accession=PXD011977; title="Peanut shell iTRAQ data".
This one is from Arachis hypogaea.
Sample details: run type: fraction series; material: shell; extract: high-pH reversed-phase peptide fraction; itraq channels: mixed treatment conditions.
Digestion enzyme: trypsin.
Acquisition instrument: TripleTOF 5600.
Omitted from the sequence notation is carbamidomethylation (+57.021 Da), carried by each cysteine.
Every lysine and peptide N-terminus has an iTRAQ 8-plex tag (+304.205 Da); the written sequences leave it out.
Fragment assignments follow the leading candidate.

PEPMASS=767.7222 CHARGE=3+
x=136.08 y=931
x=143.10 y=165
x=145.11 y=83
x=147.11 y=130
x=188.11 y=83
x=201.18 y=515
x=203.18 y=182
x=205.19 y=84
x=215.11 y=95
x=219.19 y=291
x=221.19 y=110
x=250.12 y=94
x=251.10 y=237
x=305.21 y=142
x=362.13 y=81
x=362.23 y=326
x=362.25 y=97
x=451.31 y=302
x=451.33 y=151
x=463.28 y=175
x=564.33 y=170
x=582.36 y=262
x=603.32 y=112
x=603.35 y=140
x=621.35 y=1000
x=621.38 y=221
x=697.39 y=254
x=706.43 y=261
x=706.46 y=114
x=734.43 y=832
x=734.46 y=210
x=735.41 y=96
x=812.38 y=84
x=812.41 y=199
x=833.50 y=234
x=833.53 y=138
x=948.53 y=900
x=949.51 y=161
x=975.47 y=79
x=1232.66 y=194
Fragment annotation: 451.31 = y1, 582.36 = y2, 697.39 = y3, 812.41 = y4, 975.47 = y5, 362.23 = b1, 463.28 = b2, 564.33 = b3, 621.35 = b4, 734.43 = b5, 833.50 = b6, 948.53 = b7, 603.35 = b4-H2O, 706.43 = a5, 136.08 = Y immonium, 305.21 = intact tag
First choice: GTTGIVDYTNYDDMK, 0.99
Theoretical neutral mass: 2300.1456 Da
Error: -0.4 ppm
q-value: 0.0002
From protein: RRM domain-containing protein (Ahy_A06g027043, A0A445CMI3)
Protein positions: 148-162
Species: Arachis hypogaea
Measured neutral mass: 2300.145 Da
Residues whose order the peaks leave open: Y8-N10